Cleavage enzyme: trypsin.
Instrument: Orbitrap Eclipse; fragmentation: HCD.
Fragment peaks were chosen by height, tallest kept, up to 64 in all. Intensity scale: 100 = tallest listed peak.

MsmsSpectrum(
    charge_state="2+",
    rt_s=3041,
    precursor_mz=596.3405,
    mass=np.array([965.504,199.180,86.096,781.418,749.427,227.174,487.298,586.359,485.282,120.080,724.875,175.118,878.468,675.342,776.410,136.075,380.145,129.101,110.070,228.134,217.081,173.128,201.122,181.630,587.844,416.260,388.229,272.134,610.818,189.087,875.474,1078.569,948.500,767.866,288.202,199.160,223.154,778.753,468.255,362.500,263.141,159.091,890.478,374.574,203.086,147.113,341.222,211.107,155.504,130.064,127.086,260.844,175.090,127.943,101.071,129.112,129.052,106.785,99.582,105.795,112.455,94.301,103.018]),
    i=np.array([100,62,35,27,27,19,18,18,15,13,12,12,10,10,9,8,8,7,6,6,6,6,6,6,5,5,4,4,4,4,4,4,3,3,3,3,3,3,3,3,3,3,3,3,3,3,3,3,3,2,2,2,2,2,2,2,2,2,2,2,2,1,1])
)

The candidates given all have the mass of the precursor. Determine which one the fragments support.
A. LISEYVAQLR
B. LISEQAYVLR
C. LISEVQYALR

A, that is, LISEYVAQLR. Matched b and y fragment ions: 11 for A, 7 for B and 7 for C.

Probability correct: 0.99
Fragment ions:
- 175.12: y1+
- 288.20: y2+
- 416.26: y3+
- 487.30: y4+
- 586.36: y5+
- 749.43: y6+
- 878.47: y7+
- 965.50: y8+
- 1078.57: y9+
- 227.17: b2+
- 776.41: b7+
- 199.18: a2+
- 173.13: int. IS-CO
- 189.09: int. SE-CO
- 201.12: int. IS
- 217.08: int. SE
- 380.15: int. SEY
- 86.10: L/I immonium
- 101.07: Q immonium
- 129.11: R immonium
- 136.08: Y immonium